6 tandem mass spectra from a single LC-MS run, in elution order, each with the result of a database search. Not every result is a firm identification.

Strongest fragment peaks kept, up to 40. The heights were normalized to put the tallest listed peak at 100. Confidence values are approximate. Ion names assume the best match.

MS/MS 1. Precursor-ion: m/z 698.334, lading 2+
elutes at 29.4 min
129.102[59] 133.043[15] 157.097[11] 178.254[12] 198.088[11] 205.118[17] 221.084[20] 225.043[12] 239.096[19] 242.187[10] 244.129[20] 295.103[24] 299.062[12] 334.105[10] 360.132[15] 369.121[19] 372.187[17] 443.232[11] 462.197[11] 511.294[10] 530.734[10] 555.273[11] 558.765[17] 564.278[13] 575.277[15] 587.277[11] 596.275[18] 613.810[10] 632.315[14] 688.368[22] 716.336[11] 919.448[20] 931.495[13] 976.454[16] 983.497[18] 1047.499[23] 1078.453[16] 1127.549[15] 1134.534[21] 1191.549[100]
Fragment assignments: 205.118 y2; 242.187 b2; 575.277 b5; 688.368 b6; 919.448 b8; 976.454 b9; 1047.499 b10; 1134.534 b11; 1191.549 b12; 596.275 b12++; 244.129 y3-H2O; 983.497 b10-CH4SO; 558.765 b11-H2O++; 1127.549 b12-CH4SO; 587.277 b12-H2O++; 129.102 internal GV-CO; 157.097 internal GV; 334.105 internal DAM(ox); 360.132 internal C(cam)AGA; 133.043 imm. C(cam)
Hits: {"IKDAM(ox)IC(cam)AGASGVS": "high"}
Formula: C56H98N16O21S2
Explained intensity: 62%
Backbone bonds with an ion: 8 of 13
Residues the ladder does not order: I1-K2, D3-M5, C7-A8, V13-S14

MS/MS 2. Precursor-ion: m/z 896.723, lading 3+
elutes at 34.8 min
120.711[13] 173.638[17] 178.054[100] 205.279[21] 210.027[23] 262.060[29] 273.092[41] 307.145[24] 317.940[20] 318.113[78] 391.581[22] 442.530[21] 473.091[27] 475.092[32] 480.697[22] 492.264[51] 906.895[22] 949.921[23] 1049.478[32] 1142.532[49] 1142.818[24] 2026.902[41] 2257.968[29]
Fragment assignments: 492.264 y3; 949.921 y18++; 2026.902 y20; 1049.478 y21++; 2257.968 y22; 318.113 b3
Hits: {"DAMIC(cam)AGASGVSSC(cam)M(ox)GDSGGPLVC(cam)K(cam)K": "very low"}

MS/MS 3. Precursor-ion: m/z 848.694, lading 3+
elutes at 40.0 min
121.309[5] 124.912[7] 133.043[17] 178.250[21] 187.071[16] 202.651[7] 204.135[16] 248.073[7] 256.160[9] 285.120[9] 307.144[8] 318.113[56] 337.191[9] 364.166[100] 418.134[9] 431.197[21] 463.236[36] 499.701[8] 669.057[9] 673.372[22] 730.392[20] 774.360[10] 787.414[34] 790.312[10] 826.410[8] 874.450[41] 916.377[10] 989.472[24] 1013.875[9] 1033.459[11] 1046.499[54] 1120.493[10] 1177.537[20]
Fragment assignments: -
Hits: no confident match

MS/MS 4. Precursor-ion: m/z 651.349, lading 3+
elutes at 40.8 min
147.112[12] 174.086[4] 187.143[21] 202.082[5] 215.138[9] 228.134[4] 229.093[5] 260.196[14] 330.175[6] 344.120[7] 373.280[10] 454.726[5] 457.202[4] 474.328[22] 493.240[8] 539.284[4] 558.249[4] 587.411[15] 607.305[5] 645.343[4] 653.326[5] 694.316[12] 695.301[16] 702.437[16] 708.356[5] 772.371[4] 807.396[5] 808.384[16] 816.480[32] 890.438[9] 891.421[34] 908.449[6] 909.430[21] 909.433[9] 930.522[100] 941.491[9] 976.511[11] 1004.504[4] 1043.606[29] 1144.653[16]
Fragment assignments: 147.112 y1; 260.196 y2; 373.280 y3; 187.143 y3++; 474.328 y4; 587.411 y5; 702.437 y6; 816.480 y7; 930.522 y8; 1043.606 y9; 1144.653 y10; 202.082 b2; 330.175 b3; 493.240 b4; 695.301 b6; 808.384 b7; 909.433 b8; 891.421 b8-H2O; 1004.504 b9-H2O; 174.086 a2; 645.343 prec-H2O+++; 976.511 prec++; 215.138 internal LT; 228.134 internal IN; 229.093 internal NN; 344.120 internal NND; 457.202 internal INND
Hits: {"NSKYN(deam)SLTINNDITLLK": "fairly high"}
Formula: C85H142N22O30
Explained intensity: 82%
Backbone bonds with an ion: 14 of 16
Residues the ladder does not order: N1-S2, N5-S6

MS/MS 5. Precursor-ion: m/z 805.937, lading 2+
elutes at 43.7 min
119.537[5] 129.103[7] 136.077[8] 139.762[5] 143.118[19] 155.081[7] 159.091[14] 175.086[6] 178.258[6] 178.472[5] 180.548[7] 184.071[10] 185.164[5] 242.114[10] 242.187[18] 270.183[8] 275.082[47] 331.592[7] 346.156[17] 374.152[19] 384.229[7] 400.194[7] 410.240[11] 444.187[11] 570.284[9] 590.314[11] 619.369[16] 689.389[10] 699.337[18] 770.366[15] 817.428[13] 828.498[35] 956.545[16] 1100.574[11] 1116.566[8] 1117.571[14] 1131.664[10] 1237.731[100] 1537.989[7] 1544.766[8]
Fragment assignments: 828.498 y8; 1237.731 y12; 619.369 y12++; 275.082 b3; 374.152 b4; 346.156 a4; 242.114 internal QP(ox); 410.240 internal PAIQ
Hits: {"GC(cam)GVPAIQP(ox)VLSGLAR": "very low"}

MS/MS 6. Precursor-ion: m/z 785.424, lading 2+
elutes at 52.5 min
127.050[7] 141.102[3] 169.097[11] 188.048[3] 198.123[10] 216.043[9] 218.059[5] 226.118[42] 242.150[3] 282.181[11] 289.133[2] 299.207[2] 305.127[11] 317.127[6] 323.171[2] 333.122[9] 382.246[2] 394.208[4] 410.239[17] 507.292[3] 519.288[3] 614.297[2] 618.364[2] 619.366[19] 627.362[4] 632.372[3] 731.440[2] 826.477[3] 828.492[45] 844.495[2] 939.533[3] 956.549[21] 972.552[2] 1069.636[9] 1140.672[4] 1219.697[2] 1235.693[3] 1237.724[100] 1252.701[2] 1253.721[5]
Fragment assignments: 519.288 y5; 632.372 y6; 731.440 y7; 828.492 y8; 956.549 y9; 1069.636 y10; 1140.672 y11; 1253.721 y12; 627.362 y12++; 218.059 b2; 317.127 b3; 614.297 b6; 939.533 y9-NH3; 618.364 y12-H2O++; 289.133 a3; 410.239 internal AIQP
Hits: {"C(cam)GVP(ox)AIQPVLSGLSR": "very low"}

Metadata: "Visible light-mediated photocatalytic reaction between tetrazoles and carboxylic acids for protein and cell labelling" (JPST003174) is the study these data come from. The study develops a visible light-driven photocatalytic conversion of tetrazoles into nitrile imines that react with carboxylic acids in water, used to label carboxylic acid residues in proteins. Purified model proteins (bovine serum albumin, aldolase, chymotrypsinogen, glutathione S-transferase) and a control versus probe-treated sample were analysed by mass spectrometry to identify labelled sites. Proteolysis: trypsin. The fragmentation method was HCD.